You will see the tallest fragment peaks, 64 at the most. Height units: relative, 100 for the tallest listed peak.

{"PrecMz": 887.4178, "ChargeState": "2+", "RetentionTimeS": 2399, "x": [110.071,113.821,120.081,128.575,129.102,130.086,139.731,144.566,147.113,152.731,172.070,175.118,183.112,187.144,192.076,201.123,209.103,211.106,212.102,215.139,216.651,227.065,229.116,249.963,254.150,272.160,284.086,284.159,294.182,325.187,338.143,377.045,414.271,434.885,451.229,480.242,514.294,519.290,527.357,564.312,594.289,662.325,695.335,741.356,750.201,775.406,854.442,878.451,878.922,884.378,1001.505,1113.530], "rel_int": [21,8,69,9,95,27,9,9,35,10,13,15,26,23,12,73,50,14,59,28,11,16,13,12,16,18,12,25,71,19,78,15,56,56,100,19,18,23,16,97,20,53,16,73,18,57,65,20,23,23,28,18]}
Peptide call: EVEDGDKFIFNGEFK 99%
Chemical formula: C81H116N18O27
Explained intensity: 35%
Bond coverage: 8 of 14
From protein: Cullin-4A (CUL4A, Q13619)
Organism: Homo sapiens
Neutral mass: 1772.821 Da
Order not fixed by the main ion series: E1-V2, E3-K7, G12-E13
Fragment matches: Imm-F (120.081), y1-H2O (129.102), y1-NH3 (130.086), y1 (147.113), a2 (201.123), b2-H2O (211.106), b2 (229.116), y2 (294.182), y4 (480.242), y5 (594.289), y6 (741.356), y7 (854.442), y8 (1001.505)

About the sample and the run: Species: Homo sapiens. Proteins were digested with trypsin. Fragmentation mode: HCD.